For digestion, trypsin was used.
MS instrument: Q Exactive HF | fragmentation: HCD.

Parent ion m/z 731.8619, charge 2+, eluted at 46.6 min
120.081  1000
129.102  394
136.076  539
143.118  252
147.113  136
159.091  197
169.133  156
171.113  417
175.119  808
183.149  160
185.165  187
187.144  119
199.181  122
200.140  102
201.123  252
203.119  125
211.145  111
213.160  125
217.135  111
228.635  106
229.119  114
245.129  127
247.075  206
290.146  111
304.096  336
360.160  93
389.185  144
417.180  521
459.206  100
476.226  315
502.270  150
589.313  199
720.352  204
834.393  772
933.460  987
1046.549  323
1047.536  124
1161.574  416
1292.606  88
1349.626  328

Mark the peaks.
y1+ +R (175.12), y2+ +D (290.15), y3+ +W (476.23), y4+ +I (589.31), y5+ +M (720.35), y6+ +N (834.39), y7+ +V (933.46), y8+ +I (1046.55), y9+ +D (1161.57), y10+ +M (1292.61), y11+ +G (1349.63), b2+ +IG (171.11), b4+ +MD (417.18), a2+ (143.12), a4+ (389.19), int. IV-CO (185.17), int. DI-CO (201.12), int. IV (213.16), int. DI (229.12), int. MD (247.08), int. GMD (304.10), int. MDI (360.16), Imm-W (159.09)

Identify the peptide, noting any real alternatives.
1) IGMDIVNMIWDR: 0.99

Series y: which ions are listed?
y1, y2, y3, y4, y5, y6, y7, y8, y9, y10 and y11.

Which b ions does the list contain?
b2 and b4.